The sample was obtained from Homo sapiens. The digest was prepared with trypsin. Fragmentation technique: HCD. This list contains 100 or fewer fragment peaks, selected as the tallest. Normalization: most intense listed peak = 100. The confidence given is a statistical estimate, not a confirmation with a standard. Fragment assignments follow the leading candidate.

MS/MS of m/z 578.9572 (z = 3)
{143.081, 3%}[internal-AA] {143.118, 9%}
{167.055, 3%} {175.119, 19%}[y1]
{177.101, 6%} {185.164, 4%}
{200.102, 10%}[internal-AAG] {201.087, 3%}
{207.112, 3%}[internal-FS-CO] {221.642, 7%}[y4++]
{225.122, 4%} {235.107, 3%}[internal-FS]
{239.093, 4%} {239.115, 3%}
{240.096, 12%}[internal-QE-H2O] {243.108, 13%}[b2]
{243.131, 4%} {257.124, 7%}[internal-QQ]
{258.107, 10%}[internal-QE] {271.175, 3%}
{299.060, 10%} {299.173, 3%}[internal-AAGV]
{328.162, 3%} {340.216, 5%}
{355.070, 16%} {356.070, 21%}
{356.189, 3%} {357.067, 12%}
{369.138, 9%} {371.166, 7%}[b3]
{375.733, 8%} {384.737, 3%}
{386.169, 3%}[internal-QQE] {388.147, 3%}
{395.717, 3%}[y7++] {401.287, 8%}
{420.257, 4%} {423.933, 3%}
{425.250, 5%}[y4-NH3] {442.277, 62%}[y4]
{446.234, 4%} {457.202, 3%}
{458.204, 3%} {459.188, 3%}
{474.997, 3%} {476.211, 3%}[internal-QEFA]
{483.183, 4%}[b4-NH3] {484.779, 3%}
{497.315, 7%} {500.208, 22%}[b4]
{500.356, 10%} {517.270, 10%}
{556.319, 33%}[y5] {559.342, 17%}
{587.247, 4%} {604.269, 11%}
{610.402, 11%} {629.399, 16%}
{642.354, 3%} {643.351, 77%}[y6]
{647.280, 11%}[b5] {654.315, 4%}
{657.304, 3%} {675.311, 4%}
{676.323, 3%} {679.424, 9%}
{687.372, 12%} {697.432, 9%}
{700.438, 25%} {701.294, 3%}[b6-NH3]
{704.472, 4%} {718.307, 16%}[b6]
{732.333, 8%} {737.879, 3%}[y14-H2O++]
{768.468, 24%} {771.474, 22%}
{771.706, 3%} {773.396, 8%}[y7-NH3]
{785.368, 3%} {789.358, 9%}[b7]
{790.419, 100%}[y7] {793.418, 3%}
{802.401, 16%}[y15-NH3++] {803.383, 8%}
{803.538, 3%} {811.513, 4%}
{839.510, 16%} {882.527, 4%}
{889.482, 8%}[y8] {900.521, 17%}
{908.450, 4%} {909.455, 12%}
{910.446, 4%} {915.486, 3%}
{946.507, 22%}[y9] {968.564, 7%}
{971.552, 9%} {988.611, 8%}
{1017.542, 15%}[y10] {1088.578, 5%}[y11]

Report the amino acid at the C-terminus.
Arginine [R].

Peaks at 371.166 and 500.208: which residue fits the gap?
Peak-to-peak difference 129.042; matches glutamate (E), residue mass 129.043.

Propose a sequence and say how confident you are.
1. (carb)-AQQEFAAGVFSNPAVR (prob. 99%)

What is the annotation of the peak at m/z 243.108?
The identity of the m/z 243.108 peak is b2: the first 2 residues (AQ), charge 1+.